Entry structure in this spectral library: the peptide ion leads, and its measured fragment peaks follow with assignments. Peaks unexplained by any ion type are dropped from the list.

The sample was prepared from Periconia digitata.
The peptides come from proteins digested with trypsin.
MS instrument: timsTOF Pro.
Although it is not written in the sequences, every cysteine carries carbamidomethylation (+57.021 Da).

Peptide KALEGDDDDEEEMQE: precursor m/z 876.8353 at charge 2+
276.118, 1 "y2+"
390.122, 3 "y3-NH3+"
407.156, 2 "y3+"
442.265, 5 "b4+"
518.194, 3 "y4-H2O+"
519.175, 8 "y4-NH3+"
536.190, 5 "y4+"
609.239, 2 "b11++"
614.307, 8 "b6+"
647.232, 2 "y5-H2O+"
729.334, 1 "b7+"
803.305, 26 "b14++"
867.833, 10 "precursor-H2O++"
1088.423, 9 "b10+"
1217.485, 3 "b11+"
1254.374, 1 "y10+"
1294.382, 2 "y11-NH3+"
1346.510, 55 "b12+"
1477.545, 35 "b13+"
1752.668, 100 "precursor+"
P(correct): 99%